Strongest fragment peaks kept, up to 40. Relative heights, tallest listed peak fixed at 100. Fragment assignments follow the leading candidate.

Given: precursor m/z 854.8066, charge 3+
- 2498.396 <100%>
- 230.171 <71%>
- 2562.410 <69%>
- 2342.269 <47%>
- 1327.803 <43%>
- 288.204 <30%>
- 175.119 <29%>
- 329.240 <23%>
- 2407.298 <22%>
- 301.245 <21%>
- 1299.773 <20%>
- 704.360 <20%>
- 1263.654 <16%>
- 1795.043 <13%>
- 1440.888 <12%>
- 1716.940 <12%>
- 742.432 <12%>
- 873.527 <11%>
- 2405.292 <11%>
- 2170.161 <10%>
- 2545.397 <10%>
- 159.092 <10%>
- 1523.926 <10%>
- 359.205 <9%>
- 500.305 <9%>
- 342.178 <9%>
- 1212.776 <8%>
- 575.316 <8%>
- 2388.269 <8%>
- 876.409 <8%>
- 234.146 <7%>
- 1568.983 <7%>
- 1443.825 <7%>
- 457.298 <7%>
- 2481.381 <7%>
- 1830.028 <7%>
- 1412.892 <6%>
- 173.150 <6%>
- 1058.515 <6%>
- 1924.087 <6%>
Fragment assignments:
m/z 175.119: y(1)
m/z 359.205: y(3)
m/z 1263.654: y(11)
m/z 329.240: b(1)
m/z 457.298: b(2)
m/z 1299.773: b(7)
m/z 1443.825: b(9)
m/z 1716.940: b(11)
m/z 1830.028: b(12)
m/z 342.178: y(3)-NH3
m/z 301.245: a(1)
m/z 2562.410: p
m/z 230.171: whole tag
Interpretation: (+229.16)-VQLK(+229.16)QEDGSLC(+57.02)LVQFPSR, fairly high
Modifications: a TMT 6/10/11-plex tag on the N-terminus, a TMT 6/10/11-plex tag on K4 and carbamidomethylation on C11 | Calculated mass: 2561.4041 Da | Mass error: -2.4 ppm | Explained intensity: 40% | Cleavages seen: 8 of 17 | Protein: Signal recognition particle 19 kDa protein (SRP19, P09132) | Residues: 84-101 | Taxon: Homo sapiens | Neutral mass: 2561.398 Da
Likely co-fragmented peptide: (+229.16)-VGNIEIK(+229.16)DLM(+15.99)VGDEASELR, charge 3, m/z 854.80; its peaks: y(2) 288.204, b(3) 500.305, y(5) 575.316, y(6) 704.360, b(5) 742.432, y(8) 876.409, b(7) 1212.776, b(8) 1327.803, b(9) 1440.888, b(18) 2388.269

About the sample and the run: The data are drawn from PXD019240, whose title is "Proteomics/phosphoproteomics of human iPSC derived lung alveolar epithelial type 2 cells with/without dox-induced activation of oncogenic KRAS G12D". The sample originates from Homo sapiens. Conditions of this sample: strain: iPSC line with NKX2-1 GFP and SFTPC tdTomato reporters; material: iPSC-derived alveolar epithelial type 2 cells; genotype: doxycycline-inducible KRAS G12D in AAVS1; extract: whole proteome; tmt mix: doxycycline vs vehicle. The digestion used trypsin. Source instrument: Q Exactive HF-X. Fragments with a clear isotope pattern were recalculated as singly charged ions.